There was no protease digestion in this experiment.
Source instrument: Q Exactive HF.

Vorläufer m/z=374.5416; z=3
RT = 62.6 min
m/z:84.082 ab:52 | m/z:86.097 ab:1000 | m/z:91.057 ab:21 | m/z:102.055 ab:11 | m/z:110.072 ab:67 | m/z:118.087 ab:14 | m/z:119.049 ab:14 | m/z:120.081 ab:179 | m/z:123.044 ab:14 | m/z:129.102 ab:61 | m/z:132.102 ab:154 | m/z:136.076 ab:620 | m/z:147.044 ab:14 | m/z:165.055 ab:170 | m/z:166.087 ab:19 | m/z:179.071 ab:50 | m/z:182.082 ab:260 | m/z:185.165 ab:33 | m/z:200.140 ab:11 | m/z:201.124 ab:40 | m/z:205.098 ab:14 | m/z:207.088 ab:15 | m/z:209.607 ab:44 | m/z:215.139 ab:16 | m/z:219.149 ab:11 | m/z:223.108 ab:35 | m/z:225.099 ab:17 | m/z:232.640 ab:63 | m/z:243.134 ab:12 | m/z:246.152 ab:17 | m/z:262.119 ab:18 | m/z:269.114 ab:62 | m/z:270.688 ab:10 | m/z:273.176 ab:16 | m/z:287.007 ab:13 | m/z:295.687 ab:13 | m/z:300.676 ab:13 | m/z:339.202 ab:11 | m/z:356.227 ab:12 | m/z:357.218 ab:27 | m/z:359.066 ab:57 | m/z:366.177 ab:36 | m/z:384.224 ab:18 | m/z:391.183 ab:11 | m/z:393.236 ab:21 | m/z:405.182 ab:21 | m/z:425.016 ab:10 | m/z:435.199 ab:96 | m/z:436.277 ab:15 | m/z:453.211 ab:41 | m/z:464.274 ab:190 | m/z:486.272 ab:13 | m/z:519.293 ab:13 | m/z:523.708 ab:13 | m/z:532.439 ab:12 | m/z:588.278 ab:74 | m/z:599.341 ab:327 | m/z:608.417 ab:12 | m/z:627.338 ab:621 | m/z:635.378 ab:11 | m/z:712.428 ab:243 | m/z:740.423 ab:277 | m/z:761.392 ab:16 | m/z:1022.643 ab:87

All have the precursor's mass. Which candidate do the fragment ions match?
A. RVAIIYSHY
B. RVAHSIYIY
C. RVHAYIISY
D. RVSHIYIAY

The answer is RVHAYIISY, option C. Count of matched b and y ions: 1 for A, 3 for B, 7 for C and 1 for D.

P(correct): 99%
Annotation:
- y1, 182.082
- y2, 269.114
- b3, 393.236
- b4, 464.274
- b4 2+, 232.640
- b5, 627.338
- b6, 740.423
- a4, 436.277
- a5, 599.341
- a6, 712.428
- internal-IS, 201.124
- imm L/I, 86.097
- imm H, 110.072
- imm Y, 136.076